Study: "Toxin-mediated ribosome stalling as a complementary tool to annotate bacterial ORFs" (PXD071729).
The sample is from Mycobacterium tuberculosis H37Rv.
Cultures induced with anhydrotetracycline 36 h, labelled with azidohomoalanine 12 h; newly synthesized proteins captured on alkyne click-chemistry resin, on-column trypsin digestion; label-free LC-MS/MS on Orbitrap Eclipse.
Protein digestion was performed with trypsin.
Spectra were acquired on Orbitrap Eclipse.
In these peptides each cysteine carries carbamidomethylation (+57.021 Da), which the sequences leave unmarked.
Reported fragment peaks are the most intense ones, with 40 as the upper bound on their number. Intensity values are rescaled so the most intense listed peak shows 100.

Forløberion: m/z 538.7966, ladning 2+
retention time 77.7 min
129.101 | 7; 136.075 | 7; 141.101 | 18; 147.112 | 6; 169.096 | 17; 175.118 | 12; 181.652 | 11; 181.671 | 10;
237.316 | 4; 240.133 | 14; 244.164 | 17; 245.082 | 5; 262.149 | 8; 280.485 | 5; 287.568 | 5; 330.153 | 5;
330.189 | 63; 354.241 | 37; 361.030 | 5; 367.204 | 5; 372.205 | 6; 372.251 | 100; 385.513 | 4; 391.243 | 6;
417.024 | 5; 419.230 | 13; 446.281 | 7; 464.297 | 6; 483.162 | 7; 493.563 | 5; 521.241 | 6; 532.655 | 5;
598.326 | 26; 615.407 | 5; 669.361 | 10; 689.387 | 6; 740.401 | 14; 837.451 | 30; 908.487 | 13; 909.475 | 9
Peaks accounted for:
175.118 → y1
598.326 → y5
669.361 → y6
740.401 → y7
837.451 → y8
419.230 → y8²⁺
908.487 → y9
169.096 → b2
240.133 → b3
141.101 → a2
Candidate: APAPAAPTPQR - 99%
Calculated monoisotopic mass: 1075.5774 Da | Error: +1.1 ppm | Protein match: Serine/threonine-protein kinase PknI (pknI, P9WI69) | Residues: 303-313